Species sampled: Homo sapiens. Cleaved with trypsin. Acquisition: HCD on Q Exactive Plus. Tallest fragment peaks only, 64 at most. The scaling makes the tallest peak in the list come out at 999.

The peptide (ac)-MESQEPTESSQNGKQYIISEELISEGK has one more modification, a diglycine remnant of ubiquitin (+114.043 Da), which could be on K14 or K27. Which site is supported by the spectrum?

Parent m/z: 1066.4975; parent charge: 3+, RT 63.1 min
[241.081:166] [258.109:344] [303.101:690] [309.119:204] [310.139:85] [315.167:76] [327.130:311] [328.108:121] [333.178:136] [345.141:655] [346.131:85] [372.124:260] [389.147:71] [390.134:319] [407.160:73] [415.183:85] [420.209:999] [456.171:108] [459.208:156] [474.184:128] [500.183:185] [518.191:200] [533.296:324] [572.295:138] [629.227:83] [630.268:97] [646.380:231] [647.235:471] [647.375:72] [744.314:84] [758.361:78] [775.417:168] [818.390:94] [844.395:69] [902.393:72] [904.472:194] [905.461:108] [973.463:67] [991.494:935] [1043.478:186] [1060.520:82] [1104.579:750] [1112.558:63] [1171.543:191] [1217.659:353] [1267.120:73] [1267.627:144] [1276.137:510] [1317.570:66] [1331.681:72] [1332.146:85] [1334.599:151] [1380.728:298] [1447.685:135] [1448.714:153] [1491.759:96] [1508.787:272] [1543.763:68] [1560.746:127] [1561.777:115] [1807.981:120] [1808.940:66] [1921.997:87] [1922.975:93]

Ion(s) y4 at 420.209, y9 at 991.494 and y10 at 1104.579: match for K14, no match for K27. The modified residue is K14: (ac)-MESQEPTESSQNGK(gg)QYIISEELISEGK.

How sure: 0.99
Labelled peaks:
333.178: y3
420.209: y4
533.296: y5
646.380: y6
775.417: y7
904.472: y8
991.494: y9
1104.579: y10
1217.659: y11
1380.728: y12
1508.787: y13
1921.997: y16
1112.558: y19^2
1276.137: y22^2
303.101: b2
390.134: b3
518.191: b4
647.235: b5
315.167: y3-18
1491.759: y13-17
1060.520: y18-17^2
1267.120: y22-18^2
1267.627: y22-17^2
1332.146: y23-17^2
372.124: b3-18
500.183: b4-18
629.227: b5-18
258.109: QE internal
327.130: ESQ-18 internal
345.141: ESQ internal
415.183: PTES internal
459.208: ISEE internal
474.184: ESQE internal